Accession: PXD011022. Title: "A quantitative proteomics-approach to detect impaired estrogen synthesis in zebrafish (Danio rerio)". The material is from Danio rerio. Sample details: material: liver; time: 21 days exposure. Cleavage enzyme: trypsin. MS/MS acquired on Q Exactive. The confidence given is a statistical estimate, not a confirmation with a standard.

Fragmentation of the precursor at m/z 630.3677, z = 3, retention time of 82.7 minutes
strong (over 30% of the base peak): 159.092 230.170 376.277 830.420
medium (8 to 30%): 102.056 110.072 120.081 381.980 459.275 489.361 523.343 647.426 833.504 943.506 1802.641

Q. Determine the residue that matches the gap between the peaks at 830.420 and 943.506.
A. A residue mass of 113.084, that of leucine or isoleucine (L/I), matches the observed gap of 113.086.

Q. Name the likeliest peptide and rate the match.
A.
1. [TMT6plex]-GTANQELLWSALK[TMT6plex] - 99%

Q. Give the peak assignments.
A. 376.28 = y1 | 489.36 = y2 | 647.43 = y4 | 833.50 = y5 | 459.28 = b3 | 830.42 = b6 | 943.51 = b7 | 102.06 = imm. E | 159.09 = imm. W | 230.17 = tag ion

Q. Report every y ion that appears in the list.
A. y1, y2, y4 and y5.

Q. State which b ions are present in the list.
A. b3, b6 and b7.